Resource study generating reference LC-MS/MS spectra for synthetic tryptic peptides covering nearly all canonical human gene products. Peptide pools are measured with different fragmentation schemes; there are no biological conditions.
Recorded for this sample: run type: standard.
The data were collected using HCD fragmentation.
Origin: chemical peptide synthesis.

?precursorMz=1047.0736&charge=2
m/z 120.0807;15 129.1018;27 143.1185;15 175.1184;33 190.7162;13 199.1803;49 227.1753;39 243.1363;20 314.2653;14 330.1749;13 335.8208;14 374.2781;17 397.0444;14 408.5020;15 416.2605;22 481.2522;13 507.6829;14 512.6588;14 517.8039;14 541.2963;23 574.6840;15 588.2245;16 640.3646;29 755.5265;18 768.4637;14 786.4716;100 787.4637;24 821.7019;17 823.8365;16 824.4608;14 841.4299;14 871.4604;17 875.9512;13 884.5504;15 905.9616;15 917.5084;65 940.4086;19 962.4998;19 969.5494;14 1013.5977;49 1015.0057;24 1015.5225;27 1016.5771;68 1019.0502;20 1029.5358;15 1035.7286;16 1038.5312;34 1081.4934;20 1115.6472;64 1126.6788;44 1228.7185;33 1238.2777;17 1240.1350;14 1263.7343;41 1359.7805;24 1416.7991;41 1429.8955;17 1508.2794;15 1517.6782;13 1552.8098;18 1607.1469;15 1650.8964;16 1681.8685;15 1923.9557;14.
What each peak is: y3 = 374.28, y7 = 786.47, y8 = 917.51, y9 = 1016.58, y10 = 1115.65, y11 = 1228.72, y12 = 1359.78, y13 = 1416.80, y15 = 1650.90, b2 = 227.18, y1-18 = 129.10, y7-18 = 768.46, a2 = 199.18, PSLDK internal = 541.30, PSLDKV internal = 640.36, Imm-F = 120.08
ID: IIESSFGMLVVMPSLDKVK - firm
Elemental formula: C95H161N21O27S2
Calculated monoisotopic mass: 2092.1312 Da
Precursor mass error: +0.7 ppm
Share of listed intensity explained: 41%
Bond coverage: 10 of 18
Precursor neutral mass: 2092.133 Da